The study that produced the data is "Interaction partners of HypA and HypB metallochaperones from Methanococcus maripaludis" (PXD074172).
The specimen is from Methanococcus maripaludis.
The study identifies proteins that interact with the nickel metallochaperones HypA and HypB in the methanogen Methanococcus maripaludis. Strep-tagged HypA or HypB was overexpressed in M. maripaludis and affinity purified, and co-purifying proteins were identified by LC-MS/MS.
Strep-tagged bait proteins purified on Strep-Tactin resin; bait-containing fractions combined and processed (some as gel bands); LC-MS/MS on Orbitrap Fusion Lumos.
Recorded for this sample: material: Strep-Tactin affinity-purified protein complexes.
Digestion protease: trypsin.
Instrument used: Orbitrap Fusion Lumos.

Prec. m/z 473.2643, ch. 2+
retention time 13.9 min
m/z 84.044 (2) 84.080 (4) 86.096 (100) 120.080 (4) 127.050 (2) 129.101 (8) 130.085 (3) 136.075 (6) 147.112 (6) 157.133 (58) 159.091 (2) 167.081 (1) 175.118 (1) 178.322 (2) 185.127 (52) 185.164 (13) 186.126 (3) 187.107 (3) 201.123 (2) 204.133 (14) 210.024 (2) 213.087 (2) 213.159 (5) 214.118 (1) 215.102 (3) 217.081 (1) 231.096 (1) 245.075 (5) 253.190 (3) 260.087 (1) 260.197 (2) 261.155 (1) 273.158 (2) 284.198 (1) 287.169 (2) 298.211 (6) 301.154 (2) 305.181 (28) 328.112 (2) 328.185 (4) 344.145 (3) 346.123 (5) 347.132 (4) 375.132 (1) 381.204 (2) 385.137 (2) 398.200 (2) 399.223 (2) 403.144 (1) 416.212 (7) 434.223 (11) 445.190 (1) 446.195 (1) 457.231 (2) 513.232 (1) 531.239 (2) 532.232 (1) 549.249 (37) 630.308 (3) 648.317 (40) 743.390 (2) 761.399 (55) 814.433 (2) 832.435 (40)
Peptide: IALVDETGK
Certainty: high
Modifications: none | Chemical formula: C41H72N10O15 | Error: -4.0 ppm | Matched intensity: 91% | Backbone bonds with an ion: 8 of 8 | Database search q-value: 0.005 | Species: Methanococcus maripaludis | Residues whose order the peaks leave open: none
Annotation:
  84.044 imm E-H2O
  84.080 imm K-NH3
  86.096 imm L/I
  129.101 y1-H2O+
  130.085 y1-NH3+
  147.112 y1+
  157.133 a2+
  185.127 b2+
  185.164 internal LV-CO
  187.107 y2-NH3+
  204.133 y2+
  213.087 internal ET-H2O
  213.159 internal LV
  215.102 internal VD
  217.081 internal DE-CO
  231.096 internal ET
  245.075 internal DE
  284.198 internal ALV
  287.169 y3-H2O+
  298.211 b3+
  305.181 y3+
  328.112 internal DET-H2O
  328.185 internal LVD
  344.145 internal VDE
  346.123 internal DET
  381.204 y7++
  399.223 internal ALVD
  403.144 internal DETG
  416.212 y4-H2O+
  434.223 y4+
  445.190 internal VDET
  531.239 y5-H2O+
  549.249 y5+
  630.308 y6-H2O+
  648.317 y6+
  743.390 y7-H2O+
  761.399 y7+
  814.433 y8-H2O+
  832.435 y8+